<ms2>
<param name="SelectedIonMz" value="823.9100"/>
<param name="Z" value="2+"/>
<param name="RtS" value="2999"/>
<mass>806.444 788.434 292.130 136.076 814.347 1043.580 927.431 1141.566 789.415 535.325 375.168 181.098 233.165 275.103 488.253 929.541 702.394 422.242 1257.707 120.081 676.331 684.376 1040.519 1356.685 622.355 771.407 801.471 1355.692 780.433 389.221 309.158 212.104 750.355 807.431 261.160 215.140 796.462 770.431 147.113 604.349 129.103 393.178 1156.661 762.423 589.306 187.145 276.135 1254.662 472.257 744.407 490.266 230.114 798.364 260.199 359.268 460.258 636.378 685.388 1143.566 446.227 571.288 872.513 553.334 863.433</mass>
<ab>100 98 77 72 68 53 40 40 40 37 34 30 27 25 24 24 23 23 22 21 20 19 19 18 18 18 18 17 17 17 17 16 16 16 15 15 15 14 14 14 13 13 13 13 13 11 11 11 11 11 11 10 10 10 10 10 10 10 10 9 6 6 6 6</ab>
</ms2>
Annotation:
147.113: y1
814.347: y6
927.431: y7
1040.519: y8
1141.566: y9
571.288: y9(2+)
1254.662: y10
1355.692: y11
292.130: b2
393.178: b3
129.103: y1-18
750.355: y6-64
863.433: y7-64
275.103: b2-17
375.168: b3-18
488.253: b4-18
589.306: b5-18
136.076: Imm-Y
1356.685: y11 iso1
ID: YQTITILPMEM[Oxidation]YK
Match probability: 0.60
Alternatives: YQTITILPM[Oxidation]EMYK (0.30)
Source protein: Disabled homolog 2-interacting protein (DAB2IP, Q5VWQ8); Protein positions: 334-346; Taxon: Homo sapiens

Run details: The biological material was derived from Homo sapiens. Proteins were subjected to digestion with trypsin. MS/MS fragmentation: HCD.